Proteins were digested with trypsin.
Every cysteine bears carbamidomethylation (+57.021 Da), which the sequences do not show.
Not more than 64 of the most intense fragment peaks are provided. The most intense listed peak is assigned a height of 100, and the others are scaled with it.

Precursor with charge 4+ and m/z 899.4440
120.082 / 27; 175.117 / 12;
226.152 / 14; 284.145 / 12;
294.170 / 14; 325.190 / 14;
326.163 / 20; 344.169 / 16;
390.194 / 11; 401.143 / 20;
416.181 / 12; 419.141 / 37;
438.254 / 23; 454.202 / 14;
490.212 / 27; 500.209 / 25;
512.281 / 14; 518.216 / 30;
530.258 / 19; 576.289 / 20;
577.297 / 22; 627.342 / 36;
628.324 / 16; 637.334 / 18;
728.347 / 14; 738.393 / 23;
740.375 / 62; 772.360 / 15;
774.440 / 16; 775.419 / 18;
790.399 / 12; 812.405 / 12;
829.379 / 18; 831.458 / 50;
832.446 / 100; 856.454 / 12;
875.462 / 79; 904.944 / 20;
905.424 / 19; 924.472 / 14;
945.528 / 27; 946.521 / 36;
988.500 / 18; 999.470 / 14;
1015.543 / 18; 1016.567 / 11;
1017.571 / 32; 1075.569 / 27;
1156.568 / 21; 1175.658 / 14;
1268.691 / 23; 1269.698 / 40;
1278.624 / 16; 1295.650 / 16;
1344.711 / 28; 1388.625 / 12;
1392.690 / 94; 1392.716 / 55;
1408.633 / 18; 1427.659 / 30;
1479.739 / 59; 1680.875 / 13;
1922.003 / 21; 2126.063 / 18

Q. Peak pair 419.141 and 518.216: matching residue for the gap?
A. The step is 99.075; valine (V) has residue mass 99.068 and matches it.

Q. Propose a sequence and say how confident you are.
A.
1. SSEDVPLTISDPDLGFLETVSPGYSIHTYLWR: confident

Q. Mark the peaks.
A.
120.08	Imm-F
175.12	y(1)
344.17	y(2)-NH3
401.14	b(4)-H2O
419.14	b(4)
490.21	a(5)
500.21	b(5)-H2O
518.22	b(5)
530.26	PDLGF internal
627.34	PLTISD internal
637.33	y(4)
728.35	b(7)
738.39	y(5)
740.38	y(12) 2+
829.38	b(8)
831.46	y(14)-H2O 2+
875.46	y(6)
904.94	y(15) 2+
924.47	b(9)-H2O
988.50	y(7)
1075.57	y(8)
1278.62	y(10)-NH3
1295.65	y(10)
1392.72	y(11)
1479.74	y(12)
1922.00	y(16)
2126.06	y(18)

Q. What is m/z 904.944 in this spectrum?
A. The peak at m/z 904.944 is assigned to y(15) 2+, which represents the last 15 residues (ETVSPGYSIHTYLWR), charge 2+.

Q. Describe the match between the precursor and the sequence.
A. Theoretical m/z = 899.4464, thus error = -2.7 ppm.

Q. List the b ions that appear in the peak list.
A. b4, b5, b7 and b8.

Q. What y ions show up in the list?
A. y1, y4, y5, y6, y7, y8, y10, y11, y12, y15, y16 and y18.